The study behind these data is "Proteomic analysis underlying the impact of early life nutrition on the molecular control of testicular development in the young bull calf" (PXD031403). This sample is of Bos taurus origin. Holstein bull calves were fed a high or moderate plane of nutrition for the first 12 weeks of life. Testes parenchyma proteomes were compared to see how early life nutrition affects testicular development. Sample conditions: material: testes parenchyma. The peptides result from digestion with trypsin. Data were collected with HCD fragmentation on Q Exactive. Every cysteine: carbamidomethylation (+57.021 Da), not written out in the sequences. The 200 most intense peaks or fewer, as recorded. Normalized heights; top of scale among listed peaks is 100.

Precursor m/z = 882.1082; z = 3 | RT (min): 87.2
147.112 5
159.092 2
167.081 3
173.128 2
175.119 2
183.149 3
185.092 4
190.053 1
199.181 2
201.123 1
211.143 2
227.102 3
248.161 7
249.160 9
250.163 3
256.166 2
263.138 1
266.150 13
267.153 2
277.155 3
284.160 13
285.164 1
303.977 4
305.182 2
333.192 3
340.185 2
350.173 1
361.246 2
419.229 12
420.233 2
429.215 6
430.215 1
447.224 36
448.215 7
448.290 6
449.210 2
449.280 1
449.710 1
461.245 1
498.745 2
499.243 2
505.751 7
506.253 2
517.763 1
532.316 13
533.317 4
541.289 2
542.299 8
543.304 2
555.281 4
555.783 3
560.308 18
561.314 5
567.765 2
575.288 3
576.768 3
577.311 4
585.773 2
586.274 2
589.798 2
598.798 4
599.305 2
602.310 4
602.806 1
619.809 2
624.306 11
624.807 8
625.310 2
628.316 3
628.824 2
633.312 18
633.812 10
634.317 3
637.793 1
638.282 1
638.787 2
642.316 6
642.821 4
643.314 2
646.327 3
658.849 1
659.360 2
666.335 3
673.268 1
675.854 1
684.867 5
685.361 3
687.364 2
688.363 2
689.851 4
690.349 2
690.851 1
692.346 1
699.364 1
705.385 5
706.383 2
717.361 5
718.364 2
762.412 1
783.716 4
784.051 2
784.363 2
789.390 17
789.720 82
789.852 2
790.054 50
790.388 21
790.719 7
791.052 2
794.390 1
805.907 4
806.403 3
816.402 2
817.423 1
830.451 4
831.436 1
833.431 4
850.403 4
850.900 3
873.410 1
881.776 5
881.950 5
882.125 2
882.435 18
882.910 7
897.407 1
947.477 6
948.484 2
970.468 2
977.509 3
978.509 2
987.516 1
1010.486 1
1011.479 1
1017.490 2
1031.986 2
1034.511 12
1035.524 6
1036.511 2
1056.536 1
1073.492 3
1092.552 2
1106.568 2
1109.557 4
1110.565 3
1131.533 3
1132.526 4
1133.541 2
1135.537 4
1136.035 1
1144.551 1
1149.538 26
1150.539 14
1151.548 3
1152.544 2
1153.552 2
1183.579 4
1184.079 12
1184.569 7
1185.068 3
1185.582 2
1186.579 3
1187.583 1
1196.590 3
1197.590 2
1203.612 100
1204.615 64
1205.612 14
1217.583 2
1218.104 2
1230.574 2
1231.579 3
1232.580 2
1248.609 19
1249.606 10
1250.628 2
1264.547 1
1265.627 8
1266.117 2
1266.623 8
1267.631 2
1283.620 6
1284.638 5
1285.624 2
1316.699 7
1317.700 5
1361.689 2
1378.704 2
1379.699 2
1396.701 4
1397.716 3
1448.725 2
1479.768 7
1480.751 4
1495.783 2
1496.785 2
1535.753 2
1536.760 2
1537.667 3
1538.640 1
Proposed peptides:
  LPESFLAHDVSSIVDSNQQESITK (confidence 99%)
Modified residues: none | Backbone bonds with an ion: 17 of 23 | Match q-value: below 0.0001 | Protein's organism: Bos taurus
Fragment assignments: 1149.538 y10, 1248.609 y11, 633.312 b12-H2O²⁺, 1150.539 y10 M+1, 419.229 SFLA internal, 1034.511 y9, 1249.606 y11 M+1, 633.812 b12-H2O²⁺ M+1, 1265.627 b12-H2O, 1266.623 b12-H2O M+1, 248.161 y2, 505.751 b9²⁺, 642.316 b12²⁺, 1283.620 b12, 947.477 y8, 147.112 y1, 705.385 y6, 805.907 b15²⁺, 1396.701 b13, 689.851 b13-H2O²⁺, 642.821 b12²⁺ M+1, 555.281 b10²⁺, 1132.526 y10-NH3, 833.431 y7, 577.311 y5, 598.798 b11²⁺, 1109.557 b10, 806.403 b15²⁺ M+1, 1231.579 y11-NH3, 555.783 b10²⁺ M+1, 183.149 a2, 1196.590 b11, 1131.533 y10-H2O, 1110.565 b10 M+1, 1151.548 y10 M+2, 634.317 b12-H2O²⁺ M+2, 1379.699 b13-H2O M+1, 589.798 b11-H2O²⁺, 948.484 y8 M+1, 420.233 SFLA internal M+1, 1152.544 y10 M+3, 1378.704 b13-H2O, 1361.689 y12, 506.253 b9²⁺ M+1, 1017.490 y9-NH3, 599.305 b11²⁺ M+1, 361.246 y3, 1495.783 b14, 816.402 y7-NH3, 1197.590 b11 M+1, 1448.725 y13, 1535.753 y14, 1217.583 y22²⁺, 1230.574 y11-H2O, 1267.631 b12-H2O M+2, 1232.580 y11-NH3 M+1, 1496.785 b14 M+1, 340.185 b3, 1536.760 y14 M+1, 211.143 b2, 970.468 b18²⁺, 690.349 b13-H2O²⁺ M+1, 706.383 y6 M+1, 687.364 b6, 1144.551 y21-NH3²⁺, 1010.486 b9, 517.763 y9²⁺, 690.851 b13-H2O²⁺ M+2